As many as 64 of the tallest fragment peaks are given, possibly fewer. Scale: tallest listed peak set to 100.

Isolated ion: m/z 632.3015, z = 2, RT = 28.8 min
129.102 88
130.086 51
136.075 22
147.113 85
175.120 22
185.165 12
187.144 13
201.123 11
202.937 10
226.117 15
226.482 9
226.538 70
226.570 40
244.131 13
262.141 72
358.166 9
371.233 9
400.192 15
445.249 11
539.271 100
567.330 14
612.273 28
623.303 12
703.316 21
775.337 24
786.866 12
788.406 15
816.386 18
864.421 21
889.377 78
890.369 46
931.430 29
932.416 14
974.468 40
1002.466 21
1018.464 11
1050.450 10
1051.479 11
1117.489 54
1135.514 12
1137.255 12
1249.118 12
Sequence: ADGRPDYNLDK [almost certain, 99%]
PTMs: none
Chemical formula: C53H82N16O20
Calculated mass: 1262.5891 Da
Mass error: -0.5 ppm
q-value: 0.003
Protein match: ABC-type dipeptide transport system, periplasmic component (Ferpe_0409, H9UAK6)
Specificity: one end was not made by the enzyme
Stretches of unproven order: A1-D2, G3-R4, P5-D6
Ions assigned: {"129.102": "y1-H2O", "130.086": "y1-NH3", "136.075": "Imm-Y", "147.113": "y1", "244.131": "y2-H2O", "262.141": "y2", "400.192": "b4", "539.271": "y9^2", "612.273": "b6", "623.303": "precursor-H2O^2", "775.337": "b7", "864.421": "y7", "889.377": "b8", "974.468": "a9", "1002.466": "b9", "1117.489": "b10"}

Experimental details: The biological material was derived from Fervidobacterium pennivorans DSM 9078. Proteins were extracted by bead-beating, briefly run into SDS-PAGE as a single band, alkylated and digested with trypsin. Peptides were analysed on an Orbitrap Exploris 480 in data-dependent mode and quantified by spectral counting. Experimental condition: strain: DSM 9078; genome: CP003260. The digest was prepared with trypsin. Recorded on Orbitrap Exploris 480.